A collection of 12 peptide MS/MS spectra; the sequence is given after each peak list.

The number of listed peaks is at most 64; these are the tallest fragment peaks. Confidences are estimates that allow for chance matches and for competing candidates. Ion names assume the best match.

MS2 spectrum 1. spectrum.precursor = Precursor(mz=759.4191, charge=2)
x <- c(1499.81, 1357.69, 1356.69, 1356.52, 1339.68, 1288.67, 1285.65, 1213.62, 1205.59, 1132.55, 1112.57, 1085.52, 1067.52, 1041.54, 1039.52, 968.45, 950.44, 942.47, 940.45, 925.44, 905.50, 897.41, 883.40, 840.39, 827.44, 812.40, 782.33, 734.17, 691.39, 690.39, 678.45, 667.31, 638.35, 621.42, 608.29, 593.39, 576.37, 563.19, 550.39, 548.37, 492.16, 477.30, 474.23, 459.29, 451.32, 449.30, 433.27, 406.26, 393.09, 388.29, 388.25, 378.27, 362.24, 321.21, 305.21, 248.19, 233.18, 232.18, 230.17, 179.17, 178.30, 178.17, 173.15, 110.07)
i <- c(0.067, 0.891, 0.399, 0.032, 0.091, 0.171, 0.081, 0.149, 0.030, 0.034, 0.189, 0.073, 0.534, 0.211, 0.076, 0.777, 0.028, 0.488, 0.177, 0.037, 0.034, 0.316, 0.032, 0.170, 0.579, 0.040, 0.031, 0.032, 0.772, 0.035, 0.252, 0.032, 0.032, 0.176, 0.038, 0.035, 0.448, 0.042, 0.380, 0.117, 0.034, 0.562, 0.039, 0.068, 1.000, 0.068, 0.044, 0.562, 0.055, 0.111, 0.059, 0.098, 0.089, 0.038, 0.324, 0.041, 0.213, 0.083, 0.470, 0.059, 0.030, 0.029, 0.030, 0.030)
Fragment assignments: 451.32 [y1], 968.45 [b7], 691.39 [b4], 827.44 [y5], 477.30 [b2], 406.26 [b1], 1067.52 [b8], 942.47 [y6], 576.37 [b3], 550.39 [y2], 305.21 [cleaved tag], 897.41 [b6], 678.45 [y4], 1041.54 [y7], 1112.57 [y8], 940.45 [a7], 621.42 [y3], 840.39 [b5], 548.37 [a3], 378.27 [a1], 1039.52 [a8], 449.30 [a2], 459.29 [b2-H2O], 393.09 [internal-DC[+45.9877]GA], 812.40 [a5], 925.44 [y6-NH3], 950.44 [b7-H2O]
Best candidate: [+304.2071]-TAVDC[+45.9877]GAVK[+304.2071] (90%)

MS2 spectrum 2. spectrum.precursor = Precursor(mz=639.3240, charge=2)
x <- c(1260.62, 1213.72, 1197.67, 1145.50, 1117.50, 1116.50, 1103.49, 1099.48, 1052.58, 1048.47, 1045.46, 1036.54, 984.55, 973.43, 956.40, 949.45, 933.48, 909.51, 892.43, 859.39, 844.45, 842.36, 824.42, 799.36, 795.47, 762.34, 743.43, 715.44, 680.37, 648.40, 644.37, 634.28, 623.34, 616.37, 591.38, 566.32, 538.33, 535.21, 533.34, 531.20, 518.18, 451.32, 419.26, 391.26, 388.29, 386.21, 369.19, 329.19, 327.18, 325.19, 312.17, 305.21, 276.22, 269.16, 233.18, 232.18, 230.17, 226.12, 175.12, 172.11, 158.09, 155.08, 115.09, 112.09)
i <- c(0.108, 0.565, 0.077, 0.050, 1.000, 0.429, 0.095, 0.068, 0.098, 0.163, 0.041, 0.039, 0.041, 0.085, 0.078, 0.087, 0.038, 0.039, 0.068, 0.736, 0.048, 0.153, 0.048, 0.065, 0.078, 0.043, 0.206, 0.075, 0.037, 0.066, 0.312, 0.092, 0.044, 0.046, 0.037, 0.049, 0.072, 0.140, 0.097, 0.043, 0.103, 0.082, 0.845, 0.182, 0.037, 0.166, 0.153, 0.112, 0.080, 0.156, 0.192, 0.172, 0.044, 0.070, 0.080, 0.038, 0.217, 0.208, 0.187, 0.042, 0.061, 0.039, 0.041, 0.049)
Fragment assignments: 419.26 [b1], 859.39 [y8], 644.37 [b3], 226.12 [internal-PQ], 743.43 [b4], 312.17 [y3-NH3], 175.12 [y1], 391.26 [a1], 305.21 [cleaved tag], 386.21 [y4], 325.19 [internal-PQV], 842.36 [y8-NH3], 369.19 [y4-NH3], 535.21 [y5], 329.19 [y3], 518.18 [y5-NH3], 634.28 [y6], 949.45 [b6], 715.44 [a4], 892.43 [b5], 158.09 [y1-NH3], 112.09 [imm R-NH3], 616.37 [a3], 531.20 [internal-PQVC[+45.9877]G], 762.34 [y7], 155.08 [internal-GP]
Best candidate: [+304.2071]-NPQVC[+45.9877]GPGR (90%)

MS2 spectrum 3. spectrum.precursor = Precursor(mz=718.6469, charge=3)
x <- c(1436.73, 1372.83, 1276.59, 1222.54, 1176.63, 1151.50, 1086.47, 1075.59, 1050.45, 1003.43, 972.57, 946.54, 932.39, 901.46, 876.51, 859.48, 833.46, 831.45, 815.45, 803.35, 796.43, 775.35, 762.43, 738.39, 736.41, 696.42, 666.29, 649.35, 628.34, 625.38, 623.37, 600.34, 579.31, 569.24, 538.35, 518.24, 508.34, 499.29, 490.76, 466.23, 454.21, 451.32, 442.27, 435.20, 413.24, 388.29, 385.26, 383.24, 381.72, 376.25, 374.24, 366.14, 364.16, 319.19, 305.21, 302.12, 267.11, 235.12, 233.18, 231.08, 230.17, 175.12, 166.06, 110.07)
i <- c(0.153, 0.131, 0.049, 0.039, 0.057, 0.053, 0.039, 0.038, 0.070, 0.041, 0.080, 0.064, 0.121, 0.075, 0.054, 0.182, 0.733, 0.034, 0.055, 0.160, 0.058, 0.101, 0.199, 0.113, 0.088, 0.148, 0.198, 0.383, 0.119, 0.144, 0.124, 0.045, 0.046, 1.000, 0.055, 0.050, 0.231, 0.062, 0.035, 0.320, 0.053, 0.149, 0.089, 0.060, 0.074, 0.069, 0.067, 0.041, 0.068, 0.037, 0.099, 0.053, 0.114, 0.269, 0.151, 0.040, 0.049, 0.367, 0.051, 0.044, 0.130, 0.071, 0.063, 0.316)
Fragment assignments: 569.24 [b2], 110.07 [imm H], 508.34 [y2], 666.29 [b3], 803.35 [b4], 305.21 [cleaved tag], 451.32 [y1], 623.37 [y3], 932.39 [b5], 364.16 [internal-PHE], 738.39 [y4], 775.35 [a4], 901.46 [y5], 1050.45 [y6], 435.20 [internal-PHEA], 1151.50 [y7], 454.21 [b1], 1003.43 [b6], 1222.54 [y8], 1086.47 [b7-H2O]
Best candidate: [+304.2071]-C[+45.9877]DPHEATC[+45.9877]YDDGK[+304.2071] (90%)

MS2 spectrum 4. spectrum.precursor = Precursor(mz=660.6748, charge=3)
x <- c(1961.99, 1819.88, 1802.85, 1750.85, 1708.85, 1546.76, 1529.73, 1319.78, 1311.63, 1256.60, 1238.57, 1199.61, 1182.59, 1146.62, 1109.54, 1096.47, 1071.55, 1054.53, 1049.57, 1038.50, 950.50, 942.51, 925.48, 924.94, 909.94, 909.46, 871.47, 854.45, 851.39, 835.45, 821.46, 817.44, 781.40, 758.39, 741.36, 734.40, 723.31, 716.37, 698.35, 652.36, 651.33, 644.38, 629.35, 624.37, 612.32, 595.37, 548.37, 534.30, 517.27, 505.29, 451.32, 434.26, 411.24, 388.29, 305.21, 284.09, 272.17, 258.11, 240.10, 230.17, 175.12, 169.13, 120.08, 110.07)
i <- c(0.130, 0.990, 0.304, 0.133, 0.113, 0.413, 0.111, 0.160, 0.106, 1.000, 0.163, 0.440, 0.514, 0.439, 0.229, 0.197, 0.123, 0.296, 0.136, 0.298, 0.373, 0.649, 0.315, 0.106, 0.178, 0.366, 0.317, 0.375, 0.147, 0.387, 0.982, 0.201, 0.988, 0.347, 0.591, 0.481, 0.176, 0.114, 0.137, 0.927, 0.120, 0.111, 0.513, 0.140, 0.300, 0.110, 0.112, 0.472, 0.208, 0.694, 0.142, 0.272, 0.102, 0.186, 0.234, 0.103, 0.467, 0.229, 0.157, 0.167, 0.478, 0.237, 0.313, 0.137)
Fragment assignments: 781.40 [b4], 652.36 [b3], 505.29 [b2], 942.51 [y8], 741.36 [y6-NH3], 1182.59 [y10-NH3], 629.35 [y5], 175.12 [y1], 272.17 [y2], 1199.61 [y10], 1546.76 [y13], 854.45 [y7-NH3], 909.46 [b5], 758.39 [y6], 871.47 [y7], 925.48 [y8-NH3], 120.08 [imm F], 612.32 [y5-NH3], 1038.50 [b6], 1054.53 [y9-NH3], 434.26 [b1], 305.21 [cleaved tag], 258.11 [internal-EQ], 1109.54 [b7], 240.10 [internal-EQ-H2O], 624.37 [a3], 1071.55 [y9], 1708.85 [b12], 1529.73 [y13-NH3], 1311.63 [y11-NH3]
Best candidate: [TMTpro]-EAFEQEAIESNRPR (99%)

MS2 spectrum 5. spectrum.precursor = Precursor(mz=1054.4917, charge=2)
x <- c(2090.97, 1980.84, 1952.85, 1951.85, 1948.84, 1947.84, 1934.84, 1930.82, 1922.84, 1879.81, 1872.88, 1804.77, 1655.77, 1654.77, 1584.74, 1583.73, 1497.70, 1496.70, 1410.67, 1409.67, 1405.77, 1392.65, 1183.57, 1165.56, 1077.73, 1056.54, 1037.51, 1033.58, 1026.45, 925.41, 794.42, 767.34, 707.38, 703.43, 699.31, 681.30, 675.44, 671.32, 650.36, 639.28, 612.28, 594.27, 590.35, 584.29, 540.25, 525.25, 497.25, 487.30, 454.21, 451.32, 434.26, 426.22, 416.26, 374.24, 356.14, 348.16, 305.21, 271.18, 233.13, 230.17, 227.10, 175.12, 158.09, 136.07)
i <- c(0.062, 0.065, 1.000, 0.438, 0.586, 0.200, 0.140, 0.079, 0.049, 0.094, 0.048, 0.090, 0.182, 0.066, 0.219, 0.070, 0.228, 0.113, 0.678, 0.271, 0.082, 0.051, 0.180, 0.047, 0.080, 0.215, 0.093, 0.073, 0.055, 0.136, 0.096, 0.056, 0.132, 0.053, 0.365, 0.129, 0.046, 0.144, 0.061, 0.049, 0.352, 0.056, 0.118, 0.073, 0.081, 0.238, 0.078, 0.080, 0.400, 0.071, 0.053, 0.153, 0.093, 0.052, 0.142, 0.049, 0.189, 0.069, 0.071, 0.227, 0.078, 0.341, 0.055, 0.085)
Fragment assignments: 454.21 [b1], 699.31 [b4], 612.28 [b3], 175.12 [y1], 1409.67 [y13], 525.25 [b2], 305.21 [cleaved tag], 1183.57 [y11], 426.22 [a1], 671.32 [a4], 356.14 [internal-PEE], 925.41 [b6], 707.38 [y7], 681.30 [b4-H2O], 1496.70 [y14], 794.42 [y8], 416.26 [y4], 1037.51 [y10-NH3], 136.07 [imm Y], 487.30 [y5], 497.25 [a2], 584.29 [a3], 1583.73 [y15], 271.18 [y2-NH3], 1654.77 [y16], 650.36 [y6], 594.27 [b3-H2O], 158.09 [y1-NH3], 1392.65 [y13-NH3], 348.16 [internal-PYS], 639.28 [internal-PYSGYA], 1165.56 [y11-H2O]
Best candidate: [+304.2071]-C[+45.9877]ASSPEEPYSGYAGALR (90%)

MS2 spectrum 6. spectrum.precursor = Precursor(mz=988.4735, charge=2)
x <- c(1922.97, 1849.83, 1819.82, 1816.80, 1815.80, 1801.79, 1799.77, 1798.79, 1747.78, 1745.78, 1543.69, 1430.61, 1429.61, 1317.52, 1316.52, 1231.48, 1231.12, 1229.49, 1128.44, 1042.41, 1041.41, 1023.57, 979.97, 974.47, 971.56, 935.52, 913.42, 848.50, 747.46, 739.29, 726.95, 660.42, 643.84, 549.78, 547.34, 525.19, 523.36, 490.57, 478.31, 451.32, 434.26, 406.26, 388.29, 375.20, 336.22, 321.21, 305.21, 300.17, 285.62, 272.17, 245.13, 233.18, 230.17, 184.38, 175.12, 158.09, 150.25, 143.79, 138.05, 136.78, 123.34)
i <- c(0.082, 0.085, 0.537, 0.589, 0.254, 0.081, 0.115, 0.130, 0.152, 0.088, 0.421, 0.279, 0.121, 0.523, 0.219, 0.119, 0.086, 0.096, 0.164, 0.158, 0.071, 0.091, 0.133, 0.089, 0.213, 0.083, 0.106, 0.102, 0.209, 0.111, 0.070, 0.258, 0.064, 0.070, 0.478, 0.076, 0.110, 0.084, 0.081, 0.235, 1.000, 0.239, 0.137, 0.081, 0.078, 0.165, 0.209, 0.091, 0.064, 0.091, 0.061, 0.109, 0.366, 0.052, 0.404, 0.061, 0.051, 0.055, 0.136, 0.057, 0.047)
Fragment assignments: 434.26 [b1], 547.34 [b2], 175.12 [y1], 660.42 [b3], 406.26 [a1], 1316.52 [y12], 305.21 [cleaved tag], 747.46 [b4], 1128.44 [y10], 979.97 [prec-NH3(2+)], 1429.61 [y13], 739.29 [y6], 848.50 [b5], 1229.49 [y11], 375.20 [y3], 1041.41 [y9], 158.09 [y1-NH3]
Best candidate: [+304.2071]-ELLSTSSSQSQC[+45.9877]AER (90%)

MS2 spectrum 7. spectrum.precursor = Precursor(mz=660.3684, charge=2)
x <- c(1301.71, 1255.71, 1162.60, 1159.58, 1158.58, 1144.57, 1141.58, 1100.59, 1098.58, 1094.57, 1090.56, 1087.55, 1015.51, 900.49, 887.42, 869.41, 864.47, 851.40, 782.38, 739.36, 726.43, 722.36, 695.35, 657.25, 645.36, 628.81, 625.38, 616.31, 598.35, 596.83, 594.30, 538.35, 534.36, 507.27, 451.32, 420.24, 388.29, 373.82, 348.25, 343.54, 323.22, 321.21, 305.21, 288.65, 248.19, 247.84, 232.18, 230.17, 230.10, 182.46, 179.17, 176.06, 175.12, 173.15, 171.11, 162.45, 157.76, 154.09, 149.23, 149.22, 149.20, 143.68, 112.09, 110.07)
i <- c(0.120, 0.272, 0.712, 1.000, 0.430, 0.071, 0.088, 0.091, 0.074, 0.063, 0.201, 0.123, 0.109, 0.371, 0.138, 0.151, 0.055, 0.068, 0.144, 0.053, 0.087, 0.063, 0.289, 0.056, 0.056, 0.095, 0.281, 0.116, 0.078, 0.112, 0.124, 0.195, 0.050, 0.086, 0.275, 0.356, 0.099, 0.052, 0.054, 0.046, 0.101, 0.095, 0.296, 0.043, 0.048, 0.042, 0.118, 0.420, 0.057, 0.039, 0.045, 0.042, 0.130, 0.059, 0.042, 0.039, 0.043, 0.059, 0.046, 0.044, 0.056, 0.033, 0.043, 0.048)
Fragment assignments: 900.49 [y6], 420.24 [b1], 305.21 [cleaved tag], 695.35 [b4], 625.38 [y3], 451.32 [y1], 538.35 [y2], 869.41 [b6], 782.38 [b5], 594.30 [b3], 726.43 [y4], 507.27 [b2], 851.40 [b6-H2O]
Best candidate: [TMTpro]-DSSTSSK[TMTpro] (99%)

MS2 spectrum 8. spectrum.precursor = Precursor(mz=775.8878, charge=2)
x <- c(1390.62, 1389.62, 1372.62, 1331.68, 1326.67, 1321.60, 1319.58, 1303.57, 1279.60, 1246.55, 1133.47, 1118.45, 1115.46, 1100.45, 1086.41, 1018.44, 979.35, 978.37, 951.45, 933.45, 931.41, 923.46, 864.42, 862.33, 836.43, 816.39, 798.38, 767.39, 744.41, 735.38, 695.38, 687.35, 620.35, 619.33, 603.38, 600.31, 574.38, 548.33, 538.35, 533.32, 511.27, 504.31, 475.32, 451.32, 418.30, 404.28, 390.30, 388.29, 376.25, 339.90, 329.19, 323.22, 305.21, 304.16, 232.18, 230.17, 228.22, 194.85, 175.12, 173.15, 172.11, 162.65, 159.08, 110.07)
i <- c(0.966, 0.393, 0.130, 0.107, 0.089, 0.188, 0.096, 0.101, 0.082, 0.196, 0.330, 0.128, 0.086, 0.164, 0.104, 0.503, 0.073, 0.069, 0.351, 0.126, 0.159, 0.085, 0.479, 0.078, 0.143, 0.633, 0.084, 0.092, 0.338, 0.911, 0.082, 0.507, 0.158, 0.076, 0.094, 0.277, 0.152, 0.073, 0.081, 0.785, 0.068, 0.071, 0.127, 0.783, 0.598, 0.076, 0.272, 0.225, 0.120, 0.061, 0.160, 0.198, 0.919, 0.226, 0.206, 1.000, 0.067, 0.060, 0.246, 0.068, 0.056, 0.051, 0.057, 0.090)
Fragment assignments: 305.21 [cleaved tag], 735.38 [b4], 533.32 [b2], 451.32 [y1], 816.39 [y4], 418.30 [b1], 687.35 [y3], 1018.44 [y6], 864.42 [b5], 951.45 [b6], 1133.47 [y7], 600.31 [y2], 390.30 [a1], 1100.45 [b7], 931.41 [y5], 620.35 [b3], 836.43 [a5], 933.45 [b6-H2O], 1115.46 [y7-H2O], 923.46 [a6], 798.38 [y4-H2O]
Best candidate: [+304.2071]-LDSDESC[+45.9877]K[+304.2071] (90%)

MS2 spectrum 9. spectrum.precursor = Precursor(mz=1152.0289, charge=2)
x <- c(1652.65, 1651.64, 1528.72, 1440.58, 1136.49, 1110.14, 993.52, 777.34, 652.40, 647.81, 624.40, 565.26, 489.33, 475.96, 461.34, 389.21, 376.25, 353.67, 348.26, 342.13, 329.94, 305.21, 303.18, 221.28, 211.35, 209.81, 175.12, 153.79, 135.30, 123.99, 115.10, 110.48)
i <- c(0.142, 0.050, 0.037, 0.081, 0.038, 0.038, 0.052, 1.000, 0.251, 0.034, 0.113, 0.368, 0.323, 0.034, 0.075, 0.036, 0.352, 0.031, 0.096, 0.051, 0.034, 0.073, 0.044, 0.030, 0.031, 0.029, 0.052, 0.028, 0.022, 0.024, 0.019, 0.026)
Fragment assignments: 777.34 [y6], 565.26 [y4], 376.25 [b1], 489.33 [b2], 652.40 [b3], 624.40 [a3], 348.26 [a1], 461.34 [a2], 305.21 [cleaved tag], 993.52 [b6], 175.12 [y1], 342.13 [internal-PDE], 303.18 [y2]
Best candidate: [+304.2071]-ALYPDEVAC[+45.9877]VDPDIC[+45.9877]QR (90%)

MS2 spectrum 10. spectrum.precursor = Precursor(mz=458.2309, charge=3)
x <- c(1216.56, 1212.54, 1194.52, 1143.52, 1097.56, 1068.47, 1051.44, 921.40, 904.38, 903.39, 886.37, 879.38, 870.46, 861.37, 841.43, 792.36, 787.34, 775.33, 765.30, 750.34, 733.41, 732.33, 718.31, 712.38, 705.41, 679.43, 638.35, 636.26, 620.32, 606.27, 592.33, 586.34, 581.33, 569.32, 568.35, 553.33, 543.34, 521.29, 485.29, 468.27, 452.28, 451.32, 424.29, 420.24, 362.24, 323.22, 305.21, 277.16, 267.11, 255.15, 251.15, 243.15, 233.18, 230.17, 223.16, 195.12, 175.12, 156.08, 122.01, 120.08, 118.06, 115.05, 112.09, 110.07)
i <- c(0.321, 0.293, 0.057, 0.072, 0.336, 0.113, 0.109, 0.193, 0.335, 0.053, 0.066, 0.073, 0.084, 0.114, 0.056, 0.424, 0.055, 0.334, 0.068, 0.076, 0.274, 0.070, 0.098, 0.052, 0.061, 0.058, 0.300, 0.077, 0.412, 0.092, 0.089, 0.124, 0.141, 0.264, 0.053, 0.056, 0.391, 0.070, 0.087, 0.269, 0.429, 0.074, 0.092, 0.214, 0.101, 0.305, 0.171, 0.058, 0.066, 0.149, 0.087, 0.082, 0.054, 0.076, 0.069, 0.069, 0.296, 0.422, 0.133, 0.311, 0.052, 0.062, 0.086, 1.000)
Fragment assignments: 452.28 [b1], 792.36 [y7], 904.38 [y8-NH3], 775.33 [y7-NH3], 120.08 [imm F], 638.35 [b3], 175.12 [y1], 468.27 [y4-NH3], 569.32 [y5-NH3], 921.40 [y8], 305.21 [cleaved tag], 255.15 [y2-NH3], 581.33 [b2], 586.34 [y5], 718.31 [y6-NH3], 424.29 [a1], 485.29 [y4], 112.09 [imm R-NH3], 243.15 [y4(2+)], 553.33 [a2], 787.34 [b4], 903.39 [y8-H2O]
Best candidate: [+304.2071]-FEGC[+45.9877]TGRPR (90%)

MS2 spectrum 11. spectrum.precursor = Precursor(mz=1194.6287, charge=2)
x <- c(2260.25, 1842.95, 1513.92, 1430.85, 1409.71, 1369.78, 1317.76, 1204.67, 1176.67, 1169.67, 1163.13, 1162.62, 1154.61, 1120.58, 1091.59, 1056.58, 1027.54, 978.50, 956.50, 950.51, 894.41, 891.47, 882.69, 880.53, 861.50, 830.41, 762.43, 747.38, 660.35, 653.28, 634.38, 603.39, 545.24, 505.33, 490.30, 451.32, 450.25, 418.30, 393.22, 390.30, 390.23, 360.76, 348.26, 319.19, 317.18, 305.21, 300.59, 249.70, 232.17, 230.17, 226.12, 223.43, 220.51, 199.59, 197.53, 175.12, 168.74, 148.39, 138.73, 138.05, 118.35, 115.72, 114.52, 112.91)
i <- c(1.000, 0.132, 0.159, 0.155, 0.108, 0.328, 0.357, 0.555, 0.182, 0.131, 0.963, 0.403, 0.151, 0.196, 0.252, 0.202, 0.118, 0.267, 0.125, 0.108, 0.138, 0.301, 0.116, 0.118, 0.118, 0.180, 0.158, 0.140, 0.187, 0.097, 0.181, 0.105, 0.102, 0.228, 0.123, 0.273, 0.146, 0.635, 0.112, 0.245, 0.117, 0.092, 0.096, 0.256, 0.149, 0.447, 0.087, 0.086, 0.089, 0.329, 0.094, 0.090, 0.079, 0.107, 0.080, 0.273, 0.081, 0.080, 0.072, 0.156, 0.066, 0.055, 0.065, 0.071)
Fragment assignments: 1163.13 [prec-CH4SO(2+)+i], 418.30 [b1], 1204.67 [b8], 305.21 [cleaved tag], 1162.62 [prec-CH4SO(2+)], 1317.76 [b9], 891.47 [b5], 175.12 [y1], 978.50 [b6], 1091.59 [b7], 390.30 [a1], 505.33 [b2], 1120.58 [y10-CH4SO], 660.35 [y6-CH4SO], 634.38 [b3], 762.43 [b4], 1430.85 [b10], 747.38 [y7-CH4SO], 894.41 [y8-CH4SO], 393.22 [y3], 950.51 [a6]
Best candidate: [TMTpro]-LSEQESLLLLM[Oxidation]SPSM[Oxidation]AFR (99%)

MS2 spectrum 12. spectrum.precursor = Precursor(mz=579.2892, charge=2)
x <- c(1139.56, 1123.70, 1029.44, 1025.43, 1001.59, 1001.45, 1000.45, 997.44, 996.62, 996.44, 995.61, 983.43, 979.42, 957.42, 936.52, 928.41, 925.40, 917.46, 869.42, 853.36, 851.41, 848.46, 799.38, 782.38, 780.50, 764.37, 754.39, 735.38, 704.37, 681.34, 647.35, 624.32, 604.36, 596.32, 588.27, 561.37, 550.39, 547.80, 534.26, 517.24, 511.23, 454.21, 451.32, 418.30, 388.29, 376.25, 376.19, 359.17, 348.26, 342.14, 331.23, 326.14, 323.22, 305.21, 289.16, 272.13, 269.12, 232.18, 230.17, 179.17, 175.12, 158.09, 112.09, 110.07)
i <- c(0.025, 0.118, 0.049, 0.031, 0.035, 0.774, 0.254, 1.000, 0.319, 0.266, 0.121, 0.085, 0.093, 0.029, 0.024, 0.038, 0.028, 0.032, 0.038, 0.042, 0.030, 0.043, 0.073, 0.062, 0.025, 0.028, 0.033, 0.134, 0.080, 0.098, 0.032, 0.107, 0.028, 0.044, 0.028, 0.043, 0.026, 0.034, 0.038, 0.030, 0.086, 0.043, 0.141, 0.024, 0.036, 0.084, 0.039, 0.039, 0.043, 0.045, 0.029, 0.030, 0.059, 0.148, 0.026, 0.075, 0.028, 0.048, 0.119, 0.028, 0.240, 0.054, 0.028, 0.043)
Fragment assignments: 175.12 [y1], 305.21 [cleaved tag], 624.32 [b3], 681.34 [b4], 511.23 [b2], 704.37 [y7], 272.13 [y2-NH3], 782.38 [b5], 158.09 [y1-NH3], 596.32 [a3], 454.21 [b1], 359.17 [y3-NH3], 376.19 [y3], 534.26 [y5], 869.42 [b6], 754.39 [a5], 647.35 [y6], 851.41 [b6-H2O], 517.24 [y5-NH3], 112.09 [imm R-NH3], 764.37 [b5-H2O], 289.16 [y2]
Best candidate: [+304.2071]-C[+45.9877]GLGTSNR (90%)

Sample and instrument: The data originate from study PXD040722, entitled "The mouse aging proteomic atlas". Sample from Mus musculus. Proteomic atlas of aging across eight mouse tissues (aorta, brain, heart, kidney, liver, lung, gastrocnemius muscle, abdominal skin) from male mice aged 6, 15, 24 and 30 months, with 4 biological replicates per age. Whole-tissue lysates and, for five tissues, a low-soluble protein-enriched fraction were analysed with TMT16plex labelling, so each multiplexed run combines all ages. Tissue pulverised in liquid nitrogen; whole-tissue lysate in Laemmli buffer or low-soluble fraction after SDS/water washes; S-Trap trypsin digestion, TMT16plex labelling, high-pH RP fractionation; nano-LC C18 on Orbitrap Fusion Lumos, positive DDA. The peptides result from digestion with trypsin. Spectra were acquired on Orbitrap Fusion Lumos.